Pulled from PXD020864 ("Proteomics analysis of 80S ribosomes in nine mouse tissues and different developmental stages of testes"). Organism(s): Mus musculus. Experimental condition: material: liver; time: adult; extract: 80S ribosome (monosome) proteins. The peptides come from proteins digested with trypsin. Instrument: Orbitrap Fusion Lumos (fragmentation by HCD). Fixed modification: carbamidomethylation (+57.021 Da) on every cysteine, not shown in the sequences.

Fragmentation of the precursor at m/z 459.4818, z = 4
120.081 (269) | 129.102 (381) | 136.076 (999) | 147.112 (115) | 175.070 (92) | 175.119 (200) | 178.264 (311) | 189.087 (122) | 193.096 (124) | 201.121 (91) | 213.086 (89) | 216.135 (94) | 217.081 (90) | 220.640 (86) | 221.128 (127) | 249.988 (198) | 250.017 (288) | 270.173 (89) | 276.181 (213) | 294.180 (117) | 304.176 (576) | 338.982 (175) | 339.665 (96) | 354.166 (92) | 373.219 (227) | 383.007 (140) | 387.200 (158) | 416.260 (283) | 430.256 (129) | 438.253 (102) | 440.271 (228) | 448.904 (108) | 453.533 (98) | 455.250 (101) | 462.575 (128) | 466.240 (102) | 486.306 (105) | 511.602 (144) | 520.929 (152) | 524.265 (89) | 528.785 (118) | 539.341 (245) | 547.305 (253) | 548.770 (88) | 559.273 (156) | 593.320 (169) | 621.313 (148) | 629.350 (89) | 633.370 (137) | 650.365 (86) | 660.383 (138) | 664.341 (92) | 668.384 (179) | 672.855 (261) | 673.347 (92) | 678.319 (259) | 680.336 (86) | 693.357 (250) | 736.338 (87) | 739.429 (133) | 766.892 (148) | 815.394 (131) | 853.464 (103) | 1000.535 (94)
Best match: NSTFSELFKKEHPDR
Match confidence: good
Modifications: none
Formula: C81H123N23O26
Precursor error: -1.6 ppm
Intensity explained: 15%
Cleavages seen: 7 of 14
Measured neutral mass: 1833.898 Da
Residues whose order the peaks leave open: N1-T3, S5-L7, K9-E11, P13-D14
Ions assigned: immonium F 120.081, y11++ 693.357, y1 175.119, y3 387.200, y12++ 766.892, y12+++ 511.602, y11+++ 462.575, y8++ 528.785, y7++ 455.250, y4 524.265